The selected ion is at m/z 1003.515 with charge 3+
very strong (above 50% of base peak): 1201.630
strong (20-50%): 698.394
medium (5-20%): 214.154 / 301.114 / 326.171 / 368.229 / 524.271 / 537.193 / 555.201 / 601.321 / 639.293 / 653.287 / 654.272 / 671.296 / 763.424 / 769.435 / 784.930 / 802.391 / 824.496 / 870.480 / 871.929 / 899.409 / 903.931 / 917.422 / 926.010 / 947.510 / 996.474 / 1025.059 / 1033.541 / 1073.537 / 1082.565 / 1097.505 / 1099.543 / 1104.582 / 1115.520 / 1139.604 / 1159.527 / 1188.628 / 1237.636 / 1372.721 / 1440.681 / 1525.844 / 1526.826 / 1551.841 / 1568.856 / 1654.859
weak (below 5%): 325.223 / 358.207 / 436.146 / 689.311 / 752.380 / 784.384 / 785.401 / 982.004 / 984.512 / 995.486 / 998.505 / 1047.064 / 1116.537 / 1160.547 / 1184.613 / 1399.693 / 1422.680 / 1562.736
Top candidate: QGDSTTVIDPTPVEPVK(carb)PAYTAPSRPGGK (90%)
PTMs: carbamylation on K17
Elemental formula: C131H210N36O45
Monoisotopic mass: 3007.5251 Da
Share of listed intensity explained: 57%
Cleavages seen: 14 of 28
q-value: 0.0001
Protein's organism: Dreissena polymorpha
Measured neutral mass: 3007.523 Da
Order not shown by the fragments: Q1-D3, S4-V7, P10-T11, P12-E14, P15-V16, P23-R25, P26-K29
Annotation:
358.207	y4
698.394	y7
769.435	y8
870.480	y9
1033.541	y10
1104.582	y11
1201.630	y12
601.321	y12++
1372.721	y13
1568.856	y15
784.930	y15++
947.510	y18++
301.114	b3
689.311	b7
802.391	b8
917.422	b9
1115.520	b11
1440.681	b14
1184.613	y12-NH3
1551.841	y15-NH3
671.296	b7-H2O
784.384	b8-H2O
899.409	b9-H2O
996.474	b10-H2O
1097.505	b11-H2O
1422.680	b14-H2O
326.171	internal IDP
368.229	internal PVK(carb)
524.271	internal PTPVE

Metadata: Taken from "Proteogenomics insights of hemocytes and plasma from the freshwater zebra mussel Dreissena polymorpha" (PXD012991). Sample from Dreissena polymorpha. Proteolytic enzyme: trypsin. Spectra were acquired on Q Exactive.